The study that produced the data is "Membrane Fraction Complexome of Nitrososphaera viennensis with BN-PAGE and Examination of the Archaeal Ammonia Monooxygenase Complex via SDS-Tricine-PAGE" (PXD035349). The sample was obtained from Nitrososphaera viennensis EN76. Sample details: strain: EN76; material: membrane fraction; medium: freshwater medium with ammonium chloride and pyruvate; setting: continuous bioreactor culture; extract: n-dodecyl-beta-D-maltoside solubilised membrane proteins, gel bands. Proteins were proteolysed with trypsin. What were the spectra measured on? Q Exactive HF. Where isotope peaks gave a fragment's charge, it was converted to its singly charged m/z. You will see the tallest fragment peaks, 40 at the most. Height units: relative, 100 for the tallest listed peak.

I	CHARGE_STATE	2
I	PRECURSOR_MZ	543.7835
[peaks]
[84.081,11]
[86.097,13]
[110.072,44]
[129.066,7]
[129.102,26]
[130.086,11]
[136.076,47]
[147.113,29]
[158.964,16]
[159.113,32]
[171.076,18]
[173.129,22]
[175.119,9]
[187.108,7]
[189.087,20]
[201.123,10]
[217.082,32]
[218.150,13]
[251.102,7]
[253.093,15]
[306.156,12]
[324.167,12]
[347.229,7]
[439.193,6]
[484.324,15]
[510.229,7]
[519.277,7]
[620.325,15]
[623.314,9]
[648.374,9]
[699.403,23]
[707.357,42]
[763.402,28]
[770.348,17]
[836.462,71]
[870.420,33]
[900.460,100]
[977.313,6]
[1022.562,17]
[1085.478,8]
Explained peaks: 84.081 [immonium K-NH3]; 86.097 [immonium L/I]; 110.072 [immonium H]; 129.102 [y1-H2O]; 130.086 [y1-NH3]; 147.113 [y1]; 159.113 [a2]; 187.108 [b2]; 201.123 [y2-NH3]; 218.150 [y2]; 253.093 [internal-HD]; 306.156 [b3-H2O]; 324.167 [b3]; 439.193 [b4]; 510.229 [b5]; 623.314 [b6]; 648.374 [y6]; 699.403 [y7-CH4SO]; 763.402 [y7]; 770.348 [b7]; 836.462 [y8-CH4SO]; 900.460 [y8]
Call: SVHDALM(ox)VAK
ID confidence: 0.99
Mods: oxidation on M7 | Chemical formula: C46H79N13O15S | Calculated monoisotopic mass: 1085.5539 Da | Mass error: -1.4 ppm | Matched intensity: 61% | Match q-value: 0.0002 | Source protein: Archaeal thermosome (thsA, A0A060HVX6) | Organism: Nitrososphaera viennensis | Neutral mass: 1085.552 Da